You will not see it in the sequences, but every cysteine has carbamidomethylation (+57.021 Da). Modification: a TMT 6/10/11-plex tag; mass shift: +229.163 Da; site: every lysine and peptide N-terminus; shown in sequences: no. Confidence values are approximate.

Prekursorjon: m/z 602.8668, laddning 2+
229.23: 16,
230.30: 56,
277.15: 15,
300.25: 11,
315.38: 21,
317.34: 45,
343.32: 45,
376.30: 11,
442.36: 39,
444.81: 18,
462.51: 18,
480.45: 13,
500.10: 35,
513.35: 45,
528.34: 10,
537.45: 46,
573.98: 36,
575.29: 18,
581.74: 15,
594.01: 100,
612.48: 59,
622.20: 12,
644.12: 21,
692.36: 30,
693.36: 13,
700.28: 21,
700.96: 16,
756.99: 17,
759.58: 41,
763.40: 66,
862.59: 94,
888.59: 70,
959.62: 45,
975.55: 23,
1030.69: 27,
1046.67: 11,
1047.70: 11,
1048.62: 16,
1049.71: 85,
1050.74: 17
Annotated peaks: 317.34 -> y3, 692.36 -> y6, 763.40 -> y7, 862.59 -> y8, 343.32 -> b1, 442.36 -> b2, 513.35 -> b3, 612.48 -> b4, 759.58 -> b5, 888.59 -> b6, 959.62 -> b7, 1030.69 -> b8, 229.23 -> y2-NH3, 300.25 -> y3-NH3, 575.29 -> y5-H2O, 315.38 -> a1, 594.01 -> precursor-H2O++, 693.36 -> y6 isotope
Shortlist:
1. LVAVFEAAR (confidence 0.99)
Modifications: only the fixed ones
Chemical formula: C53[13C]4H94N13[15N]O14
Monoisotopic mass: 1203.7178 Da
Backbone bonds with an ion: 8 of 8
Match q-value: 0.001

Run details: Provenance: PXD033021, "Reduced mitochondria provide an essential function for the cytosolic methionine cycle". Species sampled: Paratrimastix pyriformis. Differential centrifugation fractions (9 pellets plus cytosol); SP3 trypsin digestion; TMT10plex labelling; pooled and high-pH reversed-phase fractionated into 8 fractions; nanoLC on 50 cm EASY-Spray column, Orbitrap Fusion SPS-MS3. The proteins were cleaved with trypsin. How were the spectra acquired? On Orbitrap Fusion, using CID. Fragments were measured at unit resolution, so match them within 0.5 m/z.